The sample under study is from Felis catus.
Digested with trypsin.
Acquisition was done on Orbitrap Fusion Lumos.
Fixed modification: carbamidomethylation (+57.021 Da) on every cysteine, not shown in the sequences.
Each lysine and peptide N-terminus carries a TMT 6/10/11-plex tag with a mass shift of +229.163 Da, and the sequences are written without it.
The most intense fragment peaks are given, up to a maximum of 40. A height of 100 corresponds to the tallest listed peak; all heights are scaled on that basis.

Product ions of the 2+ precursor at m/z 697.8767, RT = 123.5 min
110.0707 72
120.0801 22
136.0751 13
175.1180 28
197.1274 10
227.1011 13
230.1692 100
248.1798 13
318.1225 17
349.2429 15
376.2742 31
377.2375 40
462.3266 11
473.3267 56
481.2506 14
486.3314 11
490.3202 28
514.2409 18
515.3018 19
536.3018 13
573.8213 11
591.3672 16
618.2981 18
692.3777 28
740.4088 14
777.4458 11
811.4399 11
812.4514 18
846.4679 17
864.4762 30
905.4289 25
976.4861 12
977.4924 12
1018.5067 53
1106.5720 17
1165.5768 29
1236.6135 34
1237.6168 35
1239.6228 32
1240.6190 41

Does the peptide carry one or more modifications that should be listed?
Nope.

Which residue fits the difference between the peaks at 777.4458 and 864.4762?
The gap comes to 87.0304. The residue that fits is serine (S), residue mass 87.0320.

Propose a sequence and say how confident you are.
  FITWSPVCR, 0.99

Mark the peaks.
{"y1+": 175.1180, "y5+": 618.2981, "y7+": 905.4289, "y8+": 1018.5067, "b1+": 377.2375, "b2+": 490.3202, "b3+": 591.3672, "b4+": 777.4458, "b5+": 864.4762, "y2-NH3+": 318.1225, "y4-NH3+": 514.2409, "b5-H2O+": 846.4679, "a1+": 349.2429, "a2+": 462.3266, "F immonium": 120.0801, "whole tag": 230.1692}

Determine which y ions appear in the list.
y1, y5, y7 and y8.

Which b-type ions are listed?
b1, b2, b3, b4 and b5.

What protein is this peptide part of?
Glutathione peroxidase (GPX1, A0ABI7ZUJ8), residues 151 to 159.